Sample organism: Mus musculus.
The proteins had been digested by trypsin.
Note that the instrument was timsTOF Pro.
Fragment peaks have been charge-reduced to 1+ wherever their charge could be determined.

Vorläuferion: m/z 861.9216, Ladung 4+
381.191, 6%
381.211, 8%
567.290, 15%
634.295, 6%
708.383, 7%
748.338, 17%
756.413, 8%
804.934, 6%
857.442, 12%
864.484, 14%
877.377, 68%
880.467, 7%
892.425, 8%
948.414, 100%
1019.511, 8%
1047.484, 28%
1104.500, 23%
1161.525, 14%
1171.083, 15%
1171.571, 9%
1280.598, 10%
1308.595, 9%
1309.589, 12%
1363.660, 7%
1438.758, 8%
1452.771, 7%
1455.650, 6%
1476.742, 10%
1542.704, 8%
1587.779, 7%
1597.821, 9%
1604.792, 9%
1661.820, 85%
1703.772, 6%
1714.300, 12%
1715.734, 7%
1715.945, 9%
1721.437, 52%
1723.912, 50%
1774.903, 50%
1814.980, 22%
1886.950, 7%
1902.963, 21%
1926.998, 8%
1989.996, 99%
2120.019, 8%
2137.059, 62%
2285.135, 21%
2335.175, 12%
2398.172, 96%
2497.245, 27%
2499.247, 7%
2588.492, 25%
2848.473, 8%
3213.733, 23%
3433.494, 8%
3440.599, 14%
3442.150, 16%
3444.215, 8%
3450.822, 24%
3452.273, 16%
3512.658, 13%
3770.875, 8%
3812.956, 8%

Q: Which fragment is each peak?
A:
948.414: b(8)
1989.996: y(16)
2398.172: y(20)
1661.820: y(13)
877.377: b(7)
2137.059: y(17)
1774.903: y(14)
1047.484: b(9)
2497.245: y(21)
1104.500: b(10)
1902.963: y(15)
748.338: b(6)
567.290: y(4)
1171.083: y(19)++
1161.525: b(11)
1309.589: b(12) isotope
1280.598: a(12)
1476.742: y(11)
1597.821: y(13)-CH4SO
1604.792: y(12)
1308.595: b(12)
892.425: b(16)++
381.211: y(3)
2120.019: y(17)-NH3
1542.704: b(14)
1363.660: y(10)
1587.779: y(12)-NH3
634.295: b(5)
1455.650: b(13)

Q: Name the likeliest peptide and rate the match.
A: {"FRQDSNEAVGGFFSQIGQLYM[+15.9949]VHHLWAYK": 0.99}

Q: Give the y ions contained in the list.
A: y3, y4, y10, y11, y12, y13, y14, y15, y16, y17, y19, y20 and y21.

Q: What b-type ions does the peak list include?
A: b5, b6, b7, b8, b9, b10, b11, b12, b13, b14 and b16.

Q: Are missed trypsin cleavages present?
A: It contains 1, located after R2.